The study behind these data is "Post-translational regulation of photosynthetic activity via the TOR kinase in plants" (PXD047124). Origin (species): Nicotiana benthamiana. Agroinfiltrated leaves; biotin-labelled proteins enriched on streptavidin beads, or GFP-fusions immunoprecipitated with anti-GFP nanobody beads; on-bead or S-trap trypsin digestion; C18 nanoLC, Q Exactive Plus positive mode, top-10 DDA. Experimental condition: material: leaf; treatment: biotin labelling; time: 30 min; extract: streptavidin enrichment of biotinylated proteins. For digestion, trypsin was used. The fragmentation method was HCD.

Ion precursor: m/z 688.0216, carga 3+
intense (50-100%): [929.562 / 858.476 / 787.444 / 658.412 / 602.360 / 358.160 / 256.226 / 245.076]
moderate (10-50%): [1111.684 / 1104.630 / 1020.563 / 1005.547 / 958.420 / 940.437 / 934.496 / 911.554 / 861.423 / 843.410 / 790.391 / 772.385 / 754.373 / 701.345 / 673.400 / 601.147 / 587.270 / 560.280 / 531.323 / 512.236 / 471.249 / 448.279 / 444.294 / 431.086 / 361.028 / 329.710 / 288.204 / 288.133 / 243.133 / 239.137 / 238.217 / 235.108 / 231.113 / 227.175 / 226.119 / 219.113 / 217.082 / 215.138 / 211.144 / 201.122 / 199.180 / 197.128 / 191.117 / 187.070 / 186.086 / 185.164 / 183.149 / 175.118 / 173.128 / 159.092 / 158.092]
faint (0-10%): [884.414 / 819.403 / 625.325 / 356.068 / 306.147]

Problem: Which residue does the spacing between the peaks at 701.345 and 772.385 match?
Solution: The step is 71.040; alanine (A) has residue mass 71.037 and matches it.

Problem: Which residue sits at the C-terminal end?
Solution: R, arginine.

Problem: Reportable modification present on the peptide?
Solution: None.

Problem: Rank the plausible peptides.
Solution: {"DELLETAGEVFANAASGVLR": "99%"}

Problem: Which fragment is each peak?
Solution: 245.076 (b2+) | 602.360 (y6+) | 787.444 (y8+) | 358.160 (b3+) | 858.476 (y9+) | 531.323 (y5+) | 191.117 (internal FA-CO) | 1005.547 (y10+) | 673.400 (y7+) | 217.082 (a2+) | 175.118 (y1+) | 243.133 (internal EL) | 444.294 (y4+) | 1104.630 (y11+) | 199.180 (internal LL-CO) | 219.113 (internal FA) | 958.420 (b9+) | 215.138 (internal EL-CO) | 187.070 (internal GE) | 288.204 (y2+) | 754.373 (b7-H2O+) | 186.086 (internal AN) | 471.249 (b4+) | 227.175 (internal LL) | 772.385 (b7+) | 158.092 (y1-NH3+) | 940.437 (b9-H2O+) | 701.345 (b6+)

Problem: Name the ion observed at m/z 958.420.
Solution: The m/z 958.420 peak is b9+, meaning the first 9 residues (DELLETAGE), charge 1+.